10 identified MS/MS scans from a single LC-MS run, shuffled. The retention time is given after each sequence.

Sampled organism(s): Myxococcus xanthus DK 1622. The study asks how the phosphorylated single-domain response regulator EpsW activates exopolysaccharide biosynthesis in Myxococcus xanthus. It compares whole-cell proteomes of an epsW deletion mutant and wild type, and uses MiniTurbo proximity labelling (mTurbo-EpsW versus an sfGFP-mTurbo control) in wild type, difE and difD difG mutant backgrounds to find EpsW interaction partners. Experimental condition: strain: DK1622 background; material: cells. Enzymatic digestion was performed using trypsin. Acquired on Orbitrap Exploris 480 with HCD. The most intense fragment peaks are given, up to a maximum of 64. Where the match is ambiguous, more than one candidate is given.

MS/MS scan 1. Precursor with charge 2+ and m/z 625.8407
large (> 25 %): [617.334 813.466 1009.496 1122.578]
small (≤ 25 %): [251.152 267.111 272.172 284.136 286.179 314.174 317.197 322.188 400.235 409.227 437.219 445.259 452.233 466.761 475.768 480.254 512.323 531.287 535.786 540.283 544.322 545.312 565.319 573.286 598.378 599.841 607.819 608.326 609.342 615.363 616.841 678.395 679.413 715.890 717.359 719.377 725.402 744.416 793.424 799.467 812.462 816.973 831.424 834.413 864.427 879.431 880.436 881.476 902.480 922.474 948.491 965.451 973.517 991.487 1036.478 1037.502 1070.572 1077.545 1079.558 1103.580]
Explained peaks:
m/z 452.233: y(3)
m/z 565.319: y(4)
m/z 678.395: y(5)
m/z 793.424: y(6)
m/z 922.474: y(7)
m/z 1009.496: y(8)
m/z 1122.578: y(9)
m/z 573.286: b(5)
m/z 799.467: b(7)
m/z 400.235: b(7)++
m/z 991.487: y(8)-H2O
m/z 616.841: p-H2O++
m/z 617.334: p-NH3++
Proposed peptides:
1. KLSEDLLYNR - 99%
Retention time: 19.3 min

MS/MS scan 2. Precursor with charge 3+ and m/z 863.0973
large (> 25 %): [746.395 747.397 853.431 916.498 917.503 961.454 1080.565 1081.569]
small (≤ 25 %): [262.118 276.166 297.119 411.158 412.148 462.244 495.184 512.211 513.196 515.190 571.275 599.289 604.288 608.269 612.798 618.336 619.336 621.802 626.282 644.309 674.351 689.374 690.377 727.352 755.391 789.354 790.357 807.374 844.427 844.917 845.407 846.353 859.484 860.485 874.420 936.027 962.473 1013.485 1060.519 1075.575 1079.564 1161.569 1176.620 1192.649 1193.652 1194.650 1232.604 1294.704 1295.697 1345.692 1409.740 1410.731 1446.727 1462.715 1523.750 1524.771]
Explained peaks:
m/z 599.289: y(4)
m/z 727.352: y(5)
m/z 874.420: y(6)
m/z 961.454: y(7)
m/z 1060.519: y(8)
m/z 1161.569: y(9)
m/z 1232.604: y(10)
m/z 1345.692: y(11)
m/z 1446.727: y(12)
m/z 844.917: y(14)++
m/z 1013.485: b(9)
m/z 571.275: b(10)++
m/z 621.802: b(11)++
m/z 612.798: b(11)-H2O++
m/z 755.391: b(14)-H2O++
Proposed peptides:
1. EGVKIENENQTLATVSFQNYFR - 99%
Retention time: 31.1 min

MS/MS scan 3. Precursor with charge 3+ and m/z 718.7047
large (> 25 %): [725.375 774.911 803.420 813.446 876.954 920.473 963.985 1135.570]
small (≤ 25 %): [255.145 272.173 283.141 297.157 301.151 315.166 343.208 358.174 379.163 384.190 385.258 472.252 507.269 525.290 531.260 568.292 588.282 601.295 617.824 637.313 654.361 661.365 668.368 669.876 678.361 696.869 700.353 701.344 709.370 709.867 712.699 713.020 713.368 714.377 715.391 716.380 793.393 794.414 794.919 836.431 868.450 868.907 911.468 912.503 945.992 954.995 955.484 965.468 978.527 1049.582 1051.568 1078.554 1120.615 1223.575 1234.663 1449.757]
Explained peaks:
m/z 272.173: y(2)
m/z 343.208: y(3)
m/z 472.252: y(4)
m/z 601.295: y(5)
m/z 301.151: y(5)++
m/z 714.377: y(6)
m/z 813.446: y(7)
m/z 1049.582: y(9)
m/z 525.290: y(9)++
m/z 1120.615: y(10)
m/z 1234.663: y(11)
m/z 617.824: y(11)++
m/z 696.869: y(13)++
m/z 1449.757: y(14)
m/z 725.375: y(14)++
m/z 774.911: y(15)++
m/z 803.420: y(16)++
m/z 876.954: y(17)++
m/z 920.473: y(18)++
m/z 963.985: y(19)++
m/z 315.166: b(4)
m/z 255.145: y(2)-NH3
m/z 794.414: y(16)-H2O++
m/z 868.450: y(17)-NH3++
m/z 911.468: y(18)-H2O++
m/z 955.484: y(19)-NH3++
m/z 297.157: b(4)-H2O
m/z 384.190: b(5)-H2O
m/z 531.260: b(6)-H2O
m/z 588.282: b(7)-H2O
m/z 712.699: p-H2O+++
m/z 713.020: p-NH3+++
m/z 379.163: internal-SSFG
m/z 794.919: y(16)-H2O++ 13C
Proposed peptides:
1. AGVSSFGVGGTNAHVVLEEAPR - 99%
Retention time: 24.7 min

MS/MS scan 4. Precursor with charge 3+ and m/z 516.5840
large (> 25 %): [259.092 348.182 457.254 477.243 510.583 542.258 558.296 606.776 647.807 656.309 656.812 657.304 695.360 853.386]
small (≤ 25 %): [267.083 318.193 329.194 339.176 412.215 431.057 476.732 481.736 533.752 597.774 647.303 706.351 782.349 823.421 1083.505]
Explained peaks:
m/z 329.194: y(3)
m/z 457.254: y(5)
m/z 558.296: y(6)
m/z 695.360: y(7)
m/z 348.182: y(7)++
m/z 823.421: y(9)
m/z 412.215: y(9)++
m/z 476.732: y(10)++
m/z 1083.505: y(11)
m/z 542.258: y(11)++
m/z 606.776: y(12)++
m/z 656.309: y(13)++
m/z 782.349: b(7)
m/z 853.386: b(8)
m/z 339.176: y(7)-H2O++
m/z 597.774: y(12)-H2O++
m/z 647.303: y(13)-H2O++
m/z 647.807: y(13)-NH3++
m/z 318.193: b(3)-H2O
m/z 510.583: p-H2O+++
m/z 656.812: y(13)++ 13C
Proposed peptides:
1. HVVEMEGAHTGAPGR - 99%
Retention time: 10.3 min

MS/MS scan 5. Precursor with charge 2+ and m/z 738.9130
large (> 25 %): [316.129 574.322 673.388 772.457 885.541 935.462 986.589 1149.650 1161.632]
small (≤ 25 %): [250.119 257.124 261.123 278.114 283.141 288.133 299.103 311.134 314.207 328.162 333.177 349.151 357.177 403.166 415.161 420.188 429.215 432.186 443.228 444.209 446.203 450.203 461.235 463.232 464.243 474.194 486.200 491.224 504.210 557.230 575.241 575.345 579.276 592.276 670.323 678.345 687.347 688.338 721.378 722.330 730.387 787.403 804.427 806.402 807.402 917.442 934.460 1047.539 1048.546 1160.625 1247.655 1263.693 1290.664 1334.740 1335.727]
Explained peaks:
m/z 333.177: y(3)
m/z 461.235: y(4)
m/z 574.322: y(5)
m/z 673.388: y(6)
m/z 772.457: y(7)
m/z 885.541: y(8)
m/z 986.589: y(9)
m/z 1149.650: y(10)
m/z 1263.693: y(11)
m/z 1334.740: y(12)
m/z 328.162: b(4)
m/z 491.224: b(5)
m/z 592.276: b(6)
m/z 804.427: b(8)
m/z 443.228: y(4)-H2O
m/z 444.209: y(4)-NH3
m/z 311.134: b(4)-NH3
m/z 474.194: b(5)-NH3
m/z 575.241: b(6)-NH3
m/z 687.347: b(7)-H2O
m/z 688.338: b(7)-NH3
m/z 787.403: b(8)-NH3
m/z 463.232: a(5)
m/z 730.387: p-NH3++
m/z 250.119: internal-NY-CO
m/z 257.124: internal-AAN
m/z 278.114: internal-NY
m/z 314.207: internal-TLV
m/z 349.151: internal-ANY
m/z 357.177: internal-LQD
m/z 420.188: internal-AANY
Proposed peptides:
1. AAANYTLVVLQDAK - 90%
Probably mixed in: WELLQQVDTSTR/2 at m/z 738.38, with b(2) 316.129, b(3) 429.215, y(5) 579.276, y(6) 678.345, y(7) 806.402, y(8) 934.460, y(9) 1047.539, y(10) 1160.625
Retention time: 28.1 min

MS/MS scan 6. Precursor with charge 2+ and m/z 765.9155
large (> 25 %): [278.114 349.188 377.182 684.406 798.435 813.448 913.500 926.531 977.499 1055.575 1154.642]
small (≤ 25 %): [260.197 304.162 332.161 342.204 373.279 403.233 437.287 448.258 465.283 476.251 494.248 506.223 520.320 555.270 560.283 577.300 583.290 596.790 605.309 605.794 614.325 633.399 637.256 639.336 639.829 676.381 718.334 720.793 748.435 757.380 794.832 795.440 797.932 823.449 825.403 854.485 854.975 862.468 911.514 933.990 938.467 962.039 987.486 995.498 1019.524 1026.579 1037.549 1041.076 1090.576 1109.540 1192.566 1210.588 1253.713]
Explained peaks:
m/z 304.162: y(2)
m/z 403.233: y(3)
m/z 684.406: y(6)
m/z 813.448: y(7)
m/z 926.531: y(8)
m/z 1055.575: y(9)
m/z 1154.642: y(10)
m/z 1253.713: y(11)
m/z 278.114: b(3)
m/z 377.182: b(4)
m/z 476.251: b(5)
m/z 795.440: y(7)-H2O
m/z 349.188: a(4)
m/z 448.258: a(5)
m/z 342.204: internal-VEL
Proposed peptides:
1. GGYVVELEPALVER - 99%
Retention time: 30.0 min

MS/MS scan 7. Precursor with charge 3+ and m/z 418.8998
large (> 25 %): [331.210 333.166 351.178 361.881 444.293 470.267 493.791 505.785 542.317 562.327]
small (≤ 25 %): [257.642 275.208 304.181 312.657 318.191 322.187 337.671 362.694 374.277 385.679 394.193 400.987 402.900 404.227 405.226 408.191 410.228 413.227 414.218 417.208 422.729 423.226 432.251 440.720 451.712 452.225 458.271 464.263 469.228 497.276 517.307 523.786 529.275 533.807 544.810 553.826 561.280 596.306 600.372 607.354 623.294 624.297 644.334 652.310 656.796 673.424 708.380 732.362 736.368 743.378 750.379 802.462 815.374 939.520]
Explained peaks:
m/z 275.208: y(2)
m/z 374.277: y(3)
m/z 673.424: y(6)
m/z 802.462: y(7)
m/z 939.520: y(8)
m/z 470.267: y(8)++
m/z 505.785: y(9)++
m/z 562.327: y(10)++
m/z 497.276: y(9)-NH3++
m/z 413.227: p-NH3+++
m/z 322.187: internal-LAH
Proposed peptides:
1. MLAHEGLEVKK - 99%
Retention time: 12.5 min

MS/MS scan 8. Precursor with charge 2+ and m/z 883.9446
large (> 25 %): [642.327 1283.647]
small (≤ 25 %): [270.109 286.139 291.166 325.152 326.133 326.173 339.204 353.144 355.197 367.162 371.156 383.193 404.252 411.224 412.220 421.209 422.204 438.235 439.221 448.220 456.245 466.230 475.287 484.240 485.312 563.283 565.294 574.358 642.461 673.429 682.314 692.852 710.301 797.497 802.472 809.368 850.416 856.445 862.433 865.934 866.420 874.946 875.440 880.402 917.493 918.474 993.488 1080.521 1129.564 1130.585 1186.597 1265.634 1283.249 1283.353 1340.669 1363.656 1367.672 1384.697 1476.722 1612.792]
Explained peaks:
m/z 291.166: y(3)
m/z 404.252: y(4)
m/z 475.287: y(5)
m/z 574.358: y(6)
m/z 673.429: y(7)
m/z 802.472: y(8)
m/z 917.493: y(9)
m/z 1129.564: y(11)
m/z 565.294: y(11)++
m/z 1186.597: y(12)
m/z 1283.647: y(13)
m/z 642.327: y(13)++
m/z 1384.697: y(14)
m/z 692.852: y(14)++
m/z 270.109: b(3)
m/z 383.193: b(4)
m/z 484.240: b(5)
m/z 1476.722: b(15)
m/z 1265.634: y(13)-H2O
m/z 1367.672: y(14)-NH3
m/z 466.230: b(5)-H2O
m/z 563.283: b(6)-H2O
m/z 355.197: a(4)
m/z 456.245: a(5)
m/z 874.946: p-H2O++
m/z 326.173: internal-PDL
m/z 367.162: internal-PGPD
m/z 875.440: p-H2O++ 13C
Proposed peptides:
1. GPDLTPGPDDEVVALSGK - 99%
Retention time: 25.9 min

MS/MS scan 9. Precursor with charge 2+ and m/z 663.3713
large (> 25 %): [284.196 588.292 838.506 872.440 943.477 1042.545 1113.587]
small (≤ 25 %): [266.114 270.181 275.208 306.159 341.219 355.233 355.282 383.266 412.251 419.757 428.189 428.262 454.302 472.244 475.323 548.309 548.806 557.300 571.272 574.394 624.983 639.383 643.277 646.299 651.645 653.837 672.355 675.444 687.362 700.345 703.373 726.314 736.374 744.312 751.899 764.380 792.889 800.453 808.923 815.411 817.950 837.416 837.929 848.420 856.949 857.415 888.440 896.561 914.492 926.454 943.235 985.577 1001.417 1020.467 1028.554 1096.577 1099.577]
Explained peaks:
m/z 428.262: y(4)
m/z 588.292: y(5)
m/z 687.362: y(6)
m/z 872.440: y(8)
m/z 943.477: y(9)
m/z 472.244: y(9)++
m/z 1042.545: y(10)
m/z 1113.587: y(11)
m/z 557.300: y(11)++
m/z 284.196: b(3)
m/z 383.266: b(4)
m/z 454.302: b(5)
m/z 639.383: b(7)
m/z 571.272: y(5)-NH3
m/z 926.454: y(9)-NH3
m/z 270.181: internal-VAV
m/z 341.219: internal-VAVA
Proposed peptides:
1. LVAVAGQVC[Carbamidomethyl]GPVR - 99%
Retention time: 20.6 min

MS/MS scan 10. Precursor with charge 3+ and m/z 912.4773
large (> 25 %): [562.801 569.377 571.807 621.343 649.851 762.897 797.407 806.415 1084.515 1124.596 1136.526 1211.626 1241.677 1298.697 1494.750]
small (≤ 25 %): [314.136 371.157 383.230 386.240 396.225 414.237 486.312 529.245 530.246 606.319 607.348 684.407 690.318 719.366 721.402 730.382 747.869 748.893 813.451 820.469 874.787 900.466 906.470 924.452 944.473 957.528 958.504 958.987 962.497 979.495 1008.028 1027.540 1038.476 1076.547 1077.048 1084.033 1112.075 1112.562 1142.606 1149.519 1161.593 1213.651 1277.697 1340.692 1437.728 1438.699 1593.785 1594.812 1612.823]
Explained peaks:
m/z 569.377: y(5)
m/z 684.407: y(6)
m/z 813.451: y(7)
m/z 1027.540: y(9)
m/z 1124.596: y(10)
m/z 562.801: y(10)++
m/z 1211.626: y(11)
m/z 606.319: y(11)++
m/z 1340.692: y(12)
m/z 1437.728: y(13)
m/z 719.366: y(13)++
m/z 1494.750: y(14)
m/z 747.869: y(14)++
m/z 797.407: y(15)++
m/z 1008.028: y(19)++
m/z 1076.547: y(20)++
m/z 1112.075: y(21)++
m/z 1161.593: y(22)++
m/z 874.787: y(26)+++
m/z 414.237: b(5)
m/z 721.402: b(8)
m/z 820.469: b(9)
m/z 957.528: b(10)
m/z 1142.606: b(12)
m/z 571.807: b(12)++
m/z 1241.677: b(13)
m/z 621.343: b(13)++
m/z 1298.697: b(14)
m/z 649.851: b(14)++
m/z 762.897: b(16)++
m/z 806.415: b(17)++
m/z 1084.033: b(22)++
m/z 396.225: b(5)-H2O
m/z 1594.812: b(17)-NH3
m/z 386.240: a(5)
m/z 906.470: p-H2O+++
m/z 314.136: internal-PES
m/z 371.157: internal-GPES
m/z 1077.048: y(20)++ 13C
Proposed peptides:
1. LGGSVVAHVHGQVGPESPDVEDPALLR - 99%
Retention time: 23.8 min